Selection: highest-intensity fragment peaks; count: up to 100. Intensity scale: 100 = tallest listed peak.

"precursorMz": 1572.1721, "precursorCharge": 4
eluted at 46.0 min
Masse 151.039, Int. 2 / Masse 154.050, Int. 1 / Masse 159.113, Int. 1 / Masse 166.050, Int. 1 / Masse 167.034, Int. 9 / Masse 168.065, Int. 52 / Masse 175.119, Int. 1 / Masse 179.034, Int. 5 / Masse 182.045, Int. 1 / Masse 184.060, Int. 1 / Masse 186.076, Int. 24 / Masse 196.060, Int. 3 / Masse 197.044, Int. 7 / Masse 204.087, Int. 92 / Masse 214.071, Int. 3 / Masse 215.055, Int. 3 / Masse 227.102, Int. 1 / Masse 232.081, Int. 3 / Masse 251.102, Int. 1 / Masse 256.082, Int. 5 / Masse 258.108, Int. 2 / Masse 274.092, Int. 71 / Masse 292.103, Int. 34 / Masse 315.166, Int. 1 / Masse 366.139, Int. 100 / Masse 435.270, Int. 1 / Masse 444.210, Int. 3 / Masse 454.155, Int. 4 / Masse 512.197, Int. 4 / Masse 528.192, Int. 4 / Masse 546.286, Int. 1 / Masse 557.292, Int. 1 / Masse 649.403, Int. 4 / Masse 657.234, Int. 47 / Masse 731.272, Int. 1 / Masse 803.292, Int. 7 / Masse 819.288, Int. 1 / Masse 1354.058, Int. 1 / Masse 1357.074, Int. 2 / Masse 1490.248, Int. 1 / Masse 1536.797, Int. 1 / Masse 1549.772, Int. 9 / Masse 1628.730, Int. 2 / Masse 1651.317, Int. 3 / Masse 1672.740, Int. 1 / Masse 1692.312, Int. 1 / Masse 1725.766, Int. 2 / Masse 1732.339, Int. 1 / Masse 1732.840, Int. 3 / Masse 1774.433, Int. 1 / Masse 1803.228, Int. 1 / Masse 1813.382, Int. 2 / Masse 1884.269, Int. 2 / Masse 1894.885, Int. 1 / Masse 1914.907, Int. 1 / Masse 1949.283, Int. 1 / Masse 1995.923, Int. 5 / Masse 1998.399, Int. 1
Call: SVQEIQATFFYFTPNKTEDTIFLR, glycosylated (about 3389 Da of glycan, composition uncertain), taking the precursor as the M+1 isotope peak
Confidence: 90%
What each peak is:
ion	m/z
a2	159.113
HexNAc-2H2O	168.065
y1	175.119
HexNAc-H2O	186.076
HexNAc	204.087
int. QE	258.108
NeuAc-H2O	274.092
NeuAc	292.103
b3	315.166
HexHexNAc	366.139
y3	435.270
b4	444.210
HexHexNAcFuc	512.197
Hex2HexNAc	528.192
b5	557.292
y5	649.403
HexHexNAcNeuAc	657.234
Y1²⁺	1549.772
Y2²⁺	1651.317
Y3²⁺	1732.339
Y3²⁺ iso1	1732.840

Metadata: Conditions of this sample: material: plasma. Proteolysis was carried out with trypsin. For these spectra the fragmentation method was HCD.